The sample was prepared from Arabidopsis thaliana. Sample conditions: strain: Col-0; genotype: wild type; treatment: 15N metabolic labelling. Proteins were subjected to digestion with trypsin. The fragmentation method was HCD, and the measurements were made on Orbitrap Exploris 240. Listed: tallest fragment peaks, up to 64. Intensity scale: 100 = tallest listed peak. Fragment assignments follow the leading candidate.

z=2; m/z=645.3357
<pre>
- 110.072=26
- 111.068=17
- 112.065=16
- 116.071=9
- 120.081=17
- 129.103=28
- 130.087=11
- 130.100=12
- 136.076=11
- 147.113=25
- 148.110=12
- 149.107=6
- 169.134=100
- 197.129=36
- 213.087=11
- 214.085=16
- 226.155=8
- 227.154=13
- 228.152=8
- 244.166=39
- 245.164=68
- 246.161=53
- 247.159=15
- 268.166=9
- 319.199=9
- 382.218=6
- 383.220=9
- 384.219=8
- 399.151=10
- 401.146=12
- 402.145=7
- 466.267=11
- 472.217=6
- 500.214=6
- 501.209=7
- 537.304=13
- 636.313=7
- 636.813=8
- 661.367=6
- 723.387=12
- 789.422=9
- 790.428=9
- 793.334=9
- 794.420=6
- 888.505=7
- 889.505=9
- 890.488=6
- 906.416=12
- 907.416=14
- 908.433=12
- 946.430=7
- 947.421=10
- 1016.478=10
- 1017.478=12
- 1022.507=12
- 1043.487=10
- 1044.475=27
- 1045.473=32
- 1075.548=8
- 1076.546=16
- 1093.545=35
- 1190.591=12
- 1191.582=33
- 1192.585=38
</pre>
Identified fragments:
ion	m/z
a2	169.134
b2	197.129
y10	1093.545
y1-H2O	129.103
y1	147.113
imm. F	120.081
y5	537.304
y6	723.387
y9	1022.507
y4	466.267
y1-NH3	130.087
y3	319.199
b3	268.166
y7	794.420
Matches:
#1 PVANNAWAFATK, probability 0.99
Modified residues: none | Calculated mass: 1288.6564 Da | Matched intensity: 31% | Bond coverage: 8 of 11 | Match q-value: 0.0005 | Protein match: Chlorophyll a-b binding protein 3, chloroplastic (LHCB3, Q9S7M0) | Taxon: Arabidopsis thaliana | Measured neutral mass: 1288.657 Da | Cleavage: one end was not made by the enzyme